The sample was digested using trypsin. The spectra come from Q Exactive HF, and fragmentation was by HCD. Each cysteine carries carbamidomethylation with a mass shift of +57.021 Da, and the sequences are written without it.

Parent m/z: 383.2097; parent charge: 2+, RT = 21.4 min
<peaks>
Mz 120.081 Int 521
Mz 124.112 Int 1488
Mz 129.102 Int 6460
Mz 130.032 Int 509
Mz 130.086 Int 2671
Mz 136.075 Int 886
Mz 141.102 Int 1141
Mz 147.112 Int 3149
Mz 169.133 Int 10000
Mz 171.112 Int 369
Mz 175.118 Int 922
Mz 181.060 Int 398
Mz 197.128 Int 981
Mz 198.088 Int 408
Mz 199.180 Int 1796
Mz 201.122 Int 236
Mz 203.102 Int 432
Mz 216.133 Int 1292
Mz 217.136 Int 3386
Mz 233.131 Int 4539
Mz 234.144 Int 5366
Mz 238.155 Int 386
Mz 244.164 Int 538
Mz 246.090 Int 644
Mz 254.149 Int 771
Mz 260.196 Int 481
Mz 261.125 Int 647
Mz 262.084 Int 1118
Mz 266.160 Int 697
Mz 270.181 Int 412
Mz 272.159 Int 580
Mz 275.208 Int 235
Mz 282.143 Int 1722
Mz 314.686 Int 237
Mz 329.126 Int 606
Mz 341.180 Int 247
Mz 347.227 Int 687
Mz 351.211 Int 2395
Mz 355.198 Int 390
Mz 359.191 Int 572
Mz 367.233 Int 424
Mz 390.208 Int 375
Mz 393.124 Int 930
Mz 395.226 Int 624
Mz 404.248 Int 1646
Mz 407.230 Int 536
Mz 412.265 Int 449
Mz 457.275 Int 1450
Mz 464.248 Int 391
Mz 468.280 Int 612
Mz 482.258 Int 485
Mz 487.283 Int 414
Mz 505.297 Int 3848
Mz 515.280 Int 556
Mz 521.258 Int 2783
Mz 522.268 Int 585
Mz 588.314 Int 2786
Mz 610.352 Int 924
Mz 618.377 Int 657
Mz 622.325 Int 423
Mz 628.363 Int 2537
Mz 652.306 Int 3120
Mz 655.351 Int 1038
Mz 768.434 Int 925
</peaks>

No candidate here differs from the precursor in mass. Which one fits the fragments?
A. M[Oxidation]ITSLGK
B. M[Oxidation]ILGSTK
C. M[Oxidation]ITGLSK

Candidate C.

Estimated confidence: 0.99
Fragment annotation:
129.102	y1-H2O
130.086	y1-NH3
147.112	y1
197.128	b2-CH4SO
216.133	y2-H2O
233.131	a2
234.144	y2
254.149	ITG-H2O internal
261.125	b2
272.159	ITG internal
347.227	y3
351.211	precursor-CH4SO++
355.198	b4-CH4SO
359.191	TGLS internal
404.248	y4
468.280	b5-CH4SO
487.283	y5-H2O
505.297	y5
618.377	y6